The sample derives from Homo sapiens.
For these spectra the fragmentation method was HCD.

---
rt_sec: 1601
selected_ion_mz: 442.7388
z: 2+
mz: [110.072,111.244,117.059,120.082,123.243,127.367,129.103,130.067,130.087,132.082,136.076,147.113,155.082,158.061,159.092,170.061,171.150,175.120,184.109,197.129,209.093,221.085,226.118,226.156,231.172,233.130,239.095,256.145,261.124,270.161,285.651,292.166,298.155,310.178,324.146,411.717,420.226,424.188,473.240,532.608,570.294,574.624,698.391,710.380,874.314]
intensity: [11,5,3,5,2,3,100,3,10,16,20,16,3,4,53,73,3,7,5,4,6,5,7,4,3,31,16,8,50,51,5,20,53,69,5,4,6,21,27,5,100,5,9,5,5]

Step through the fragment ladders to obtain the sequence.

With a charge of 2+, the precursor at m/z 442.7388 amounts to 883.463 Da as a neutral molecule.

We read the y series from the C-terminus, starting from water plus a proton (19.018):
y1 147.113: +128.095 = K
y2 310.178: +163.065 = Y
y3 473.240: +163.062 = Y
y4 570.294: +97.054 = P
y5 698.391: +128.097 = K
MH+ minus the last y ion: 186.08 = W

Record: peptide WKPYYK, matched; mass 883.459 Da, calculated.

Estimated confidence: 99%
Interpreted peaks: 129.103 [y1-H2O], 130.087 [y1-NH3], 136.076 [imm. Y], 147.113 [y1], 159.092 [imm. W], 226.156 [int(KP)], 233.130 [int(PY-CO)], 261.124 [int(PY)], 285.651 [y4 2+], 292.166 [y2-H2O], 298.155 [b2-NH3], 310.178 [y2], 424.188 [int(PYY)], 473.240 [y3], 570.294 [y4], 698.391 [y5]